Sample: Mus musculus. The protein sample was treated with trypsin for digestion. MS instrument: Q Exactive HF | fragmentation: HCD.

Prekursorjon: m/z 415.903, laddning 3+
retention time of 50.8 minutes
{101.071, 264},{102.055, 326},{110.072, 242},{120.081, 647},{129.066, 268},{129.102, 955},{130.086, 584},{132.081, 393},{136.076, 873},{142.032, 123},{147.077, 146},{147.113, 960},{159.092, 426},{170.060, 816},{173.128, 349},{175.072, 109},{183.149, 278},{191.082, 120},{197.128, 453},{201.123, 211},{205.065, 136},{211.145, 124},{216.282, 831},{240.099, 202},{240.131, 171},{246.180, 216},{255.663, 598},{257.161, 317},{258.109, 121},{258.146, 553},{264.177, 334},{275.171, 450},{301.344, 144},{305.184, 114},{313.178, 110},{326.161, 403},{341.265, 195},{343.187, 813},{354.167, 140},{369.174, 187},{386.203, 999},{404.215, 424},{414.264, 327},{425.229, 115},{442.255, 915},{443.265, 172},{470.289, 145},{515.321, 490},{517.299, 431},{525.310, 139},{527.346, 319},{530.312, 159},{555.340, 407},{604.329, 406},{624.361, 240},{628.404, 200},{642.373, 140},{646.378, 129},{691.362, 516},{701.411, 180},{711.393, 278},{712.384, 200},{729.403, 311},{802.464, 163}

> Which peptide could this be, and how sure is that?
WRVISSIEQK
Confidence: strong
Other contenders: WRVLSSIEQK, very weak
The sequence fits with Ile and with Leu.

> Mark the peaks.
386.203: y3-H2O, 147.113: y1, 129.102: y1-H2O, 442.255: b3, 343.187: b2, 130.086: y1-NH3, 258.146: y2-NH3, 691.362: y6, 275.171: y2, 517.299: y4, 159.092: immonium W, 404.215: y3, 555.340: b4, 604.329: y5, 326.161: b2-NH3, 173.128: int. IS-CO, 414.264: a3, 102.055: immonium E, 527.346: a4, 257.161: y2-H2O, 729.403: b6, 711.393: b6-H2O, 101.071: immonium Q, 624.361: b5-H2O, 201.123: int. IS, 240.099: int. EQ-H2O, 712.384: b6-NH3, 701.411: a6, 530.312: y9++, 147.077: int. SS-CO, 642.373: b5, 258.109: int. EQ, 425.229: b3-NH3, 313.178: b5-NH3++, 175.072: int. SS

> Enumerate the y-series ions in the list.
y1, y2, y3, y4, y5, y6 and y9.

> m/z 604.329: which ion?
m/z 604.329 = y5; the last 5 residues (SIEQK), charge 1+.

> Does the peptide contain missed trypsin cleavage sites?
Count: 1. Location: after R2.